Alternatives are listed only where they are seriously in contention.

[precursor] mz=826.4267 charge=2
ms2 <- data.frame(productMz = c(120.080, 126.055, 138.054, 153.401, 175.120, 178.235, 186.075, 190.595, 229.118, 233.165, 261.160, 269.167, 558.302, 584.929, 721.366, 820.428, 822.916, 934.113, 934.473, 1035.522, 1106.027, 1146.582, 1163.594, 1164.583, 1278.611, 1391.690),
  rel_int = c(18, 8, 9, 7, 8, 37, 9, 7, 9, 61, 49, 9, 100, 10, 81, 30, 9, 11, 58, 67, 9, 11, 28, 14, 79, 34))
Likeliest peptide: FILDQTNVYPSAQR
Confidence: 0.99
Elemental formula: C74H114N20O23
Calculated monoisotopic mass: 1650.8366 Da
Precursor error: +1.4 ppm
Backbone bonds with an ion: 9 of 13
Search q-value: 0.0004
Neutral mass: 1650.839 Da
Termini: one end was not made by the enzyme
Order not shown by the fragments: F1-I2, L3-D4, P10-S11, A12-Q13
Annotated peaks: 175.120 y1, 558.302 y5, 721.366 y6, 820.428 y7, 934.473 y8, 1035.522 y9, 1163.594 y10, 1391.690 y12, 261.160 b2, 1278.611 b11, 233.165 a2, 229.118 int LD, 120.080 immonium F

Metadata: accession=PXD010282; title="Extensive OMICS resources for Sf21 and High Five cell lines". The study's record names Spodoptera frugiperda and Trichoplusia ni. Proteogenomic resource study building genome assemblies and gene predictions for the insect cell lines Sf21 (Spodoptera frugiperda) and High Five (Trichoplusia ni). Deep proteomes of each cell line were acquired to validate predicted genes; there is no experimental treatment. Experimental condition: strain: High Five; material: cells; extract: tryptic peptides, high pH reversed-phase prefractionated; method: MaxQuant Andromeda peak list, HCD FTMS. The protease here was trypsin. Multiply charged fragments may be listed at their singly charged m/z, since the data were charge-deconvoluted.